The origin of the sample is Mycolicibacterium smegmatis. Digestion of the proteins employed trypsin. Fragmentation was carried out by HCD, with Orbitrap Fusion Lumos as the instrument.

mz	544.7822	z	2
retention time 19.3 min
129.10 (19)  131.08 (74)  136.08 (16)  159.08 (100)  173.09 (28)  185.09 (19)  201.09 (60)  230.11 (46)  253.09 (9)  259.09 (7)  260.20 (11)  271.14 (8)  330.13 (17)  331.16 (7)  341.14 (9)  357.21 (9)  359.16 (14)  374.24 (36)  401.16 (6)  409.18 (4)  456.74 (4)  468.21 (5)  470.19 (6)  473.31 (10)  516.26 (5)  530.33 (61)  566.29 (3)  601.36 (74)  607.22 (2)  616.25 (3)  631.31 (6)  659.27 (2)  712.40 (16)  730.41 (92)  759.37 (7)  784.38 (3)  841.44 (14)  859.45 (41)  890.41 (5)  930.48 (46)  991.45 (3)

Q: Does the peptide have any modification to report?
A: No.

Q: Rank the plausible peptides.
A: SAAEEAGVNLK (confidence 99%)

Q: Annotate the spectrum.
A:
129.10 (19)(y1-H2O)  131.08 (74)(a2)  136.08 (16)(n/a)  159.08 (100)(b2)  173.09 (28)(int. AE-CO)  185.09 (19)(n/a)  201.09 (60)(int. AE)  230.11 (46)(b3)  253.09 (9)(n/a)  259.09 (7)(int. EE)  260.20 (11)(y2)  271.14 (8)(int. GVN)  330.13 (17)(int. AEE)  331.16 (7)(a4)  341.14 (9)(b4-H2O)  357.21 (9)(y3-NH3)  359.16 (14)(b4)  374.24 (36)(y3)  401.16 (6)(int. AAEE)  409.18 (4)(n/a)  456.74 (4)(y9-H2O++)  468.21 (5)(n/a)  470.19 (6)(b5-H2O)  473.31 (10)(y4)  516.26 (5)(n/a)  530.33 (61)(y5)  566.29 (3)(n/a)  601.36 (74)(y6)  607.22 (2)(n/a)  616.25 (3)(b7)  631.31 (6)(n/a)  659.27 (2)(n/a)  712.40 (16)(y7-H2O)  730.41 (92)(y7)  759.37 (7)(n/a)  784.38 (3)(n/a)  841.44 (14)(y8-H2O)  859.45 (41)(y8)  890.41 (5)(n/a)  930.48 (46)(y9)  991.45 (3)(n/a)
Likely interfering peptide: VTMQNLNDR/2 at m/z 545.77, with y5 631.31, y6 759.37, y7 890.41, y8 991.45